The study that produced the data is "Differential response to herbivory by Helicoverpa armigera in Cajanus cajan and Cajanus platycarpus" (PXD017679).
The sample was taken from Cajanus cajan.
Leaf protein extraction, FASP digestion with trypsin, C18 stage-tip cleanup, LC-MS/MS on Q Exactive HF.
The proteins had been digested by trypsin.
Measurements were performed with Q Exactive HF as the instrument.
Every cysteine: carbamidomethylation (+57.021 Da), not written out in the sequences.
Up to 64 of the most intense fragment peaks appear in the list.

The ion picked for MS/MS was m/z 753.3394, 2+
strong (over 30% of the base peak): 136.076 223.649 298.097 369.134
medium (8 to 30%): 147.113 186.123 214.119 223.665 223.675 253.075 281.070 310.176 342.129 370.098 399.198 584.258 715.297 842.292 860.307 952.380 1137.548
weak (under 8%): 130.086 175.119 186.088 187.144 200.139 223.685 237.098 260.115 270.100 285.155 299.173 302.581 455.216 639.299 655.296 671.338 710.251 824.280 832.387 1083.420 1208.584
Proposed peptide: CHAPEDIEMIYK
Match probability: 99%
Theoretical neutral mass: 1504.6690 Da | Error: -3.2 ppm | Explained intensity: 53% | Bonds covered: 7 of 11 | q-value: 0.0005 | Species: Cajanus cajan | Order not fixed by the main ion series: C1-H2, P4-D6, I7-E8
Labelled peaks: 147.113 -> y_1, 310.176 -> y_2, 1137.548 -> y_9, 1208.584 -> y_10, 298.097 -> b_2, 369.134 -> b_3, 710.251 -> b_6, 952.380 -> b_8, 1083.420 -> b_9, 130.086 -> y_1-NH3, 270.100 -> a_2, 342.129 -> int. PED, 455.216 -> int. PEDI, 584.258 -> int. PEDIE, 715.297 -> int. PEDIEM, 136.076 -> imm. Y